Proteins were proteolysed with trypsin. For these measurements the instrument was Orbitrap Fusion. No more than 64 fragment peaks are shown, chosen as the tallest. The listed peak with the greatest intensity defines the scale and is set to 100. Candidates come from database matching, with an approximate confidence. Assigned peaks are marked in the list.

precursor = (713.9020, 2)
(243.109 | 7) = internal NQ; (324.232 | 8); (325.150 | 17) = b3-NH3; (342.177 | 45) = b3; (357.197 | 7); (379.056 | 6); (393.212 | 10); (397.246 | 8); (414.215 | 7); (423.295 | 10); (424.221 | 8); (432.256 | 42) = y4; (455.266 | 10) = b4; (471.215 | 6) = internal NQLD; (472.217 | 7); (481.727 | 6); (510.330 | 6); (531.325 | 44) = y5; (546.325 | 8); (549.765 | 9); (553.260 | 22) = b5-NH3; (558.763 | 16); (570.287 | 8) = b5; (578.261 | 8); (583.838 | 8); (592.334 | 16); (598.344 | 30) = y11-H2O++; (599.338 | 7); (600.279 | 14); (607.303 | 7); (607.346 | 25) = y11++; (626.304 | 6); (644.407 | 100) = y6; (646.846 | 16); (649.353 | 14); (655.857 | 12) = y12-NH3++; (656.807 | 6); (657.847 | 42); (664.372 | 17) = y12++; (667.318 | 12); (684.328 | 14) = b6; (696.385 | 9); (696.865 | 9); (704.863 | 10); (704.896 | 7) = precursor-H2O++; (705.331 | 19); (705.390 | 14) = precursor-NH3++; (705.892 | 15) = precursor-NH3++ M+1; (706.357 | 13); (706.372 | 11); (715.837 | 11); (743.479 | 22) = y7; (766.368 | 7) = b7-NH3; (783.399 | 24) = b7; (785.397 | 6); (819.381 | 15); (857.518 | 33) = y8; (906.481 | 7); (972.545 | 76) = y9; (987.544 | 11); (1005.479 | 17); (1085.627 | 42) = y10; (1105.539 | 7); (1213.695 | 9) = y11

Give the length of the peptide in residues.
It has 13 residues.

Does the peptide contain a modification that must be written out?
No modification to report.

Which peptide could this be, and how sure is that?
VNQLDNVLVSAVR, high, 99%